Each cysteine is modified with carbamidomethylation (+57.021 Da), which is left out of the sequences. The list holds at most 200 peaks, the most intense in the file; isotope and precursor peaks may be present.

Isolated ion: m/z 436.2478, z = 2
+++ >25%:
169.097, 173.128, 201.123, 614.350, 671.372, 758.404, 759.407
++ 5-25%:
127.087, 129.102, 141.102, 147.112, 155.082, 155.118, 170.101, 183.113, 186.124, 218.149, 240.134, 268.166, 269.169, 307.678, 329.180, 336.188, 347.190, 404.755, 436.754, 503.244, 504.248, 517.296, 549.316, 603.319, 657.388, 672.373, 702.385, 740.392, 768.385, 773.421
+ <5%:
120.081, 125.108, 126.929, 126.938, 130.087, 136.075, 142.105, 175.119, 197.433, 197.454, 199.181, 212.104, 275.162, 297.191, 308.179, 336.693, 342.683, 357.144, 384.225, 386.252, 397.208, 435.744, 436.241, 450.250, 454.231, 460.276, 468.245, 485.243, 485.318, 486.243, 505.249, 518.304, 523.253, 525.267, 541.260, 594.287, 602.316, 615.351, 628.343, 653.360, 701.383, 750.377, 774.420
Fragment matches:
758.40	y8+
671.37	y7+
173.13	a2+
201.12	b2+
759.41	y8+ M+1
614.35	y6+
307.68	y6++
517.30	y5+
672.37	y7+ M+1
218.15	y2+
268.17	int PGL
129.10	y1-H2O+
347.19	y3+
183.11	b2-H2O+
127.09	int GP-CO
240.13	b3-H2O+
336.19	y7++
147.11	y1+
740.39	y8-H2O+
329.18	y3-H2O+
155.08	int GP
130.09	y1-NH3+
518.30	y5+ M+1
460.28	y4+
397.21	int PGLE
468.25	int PGLEA
308.18	y6++ M+1
653.36	y7-H2O+
615.35	y6+ M+1
212.10	int GPG
336.69	y7++ M+1
Likeliest peptide: LSGPGLEAK (99%)
Modified residues: none
Backbone bonds with an ion: 8 of 8
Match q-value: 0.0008
Measured neutral mass: 870.481 Da
Residues whose order the peaks leave open: none

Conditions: For digestion, trypsin was used. The experiment used HCD for fragmentation.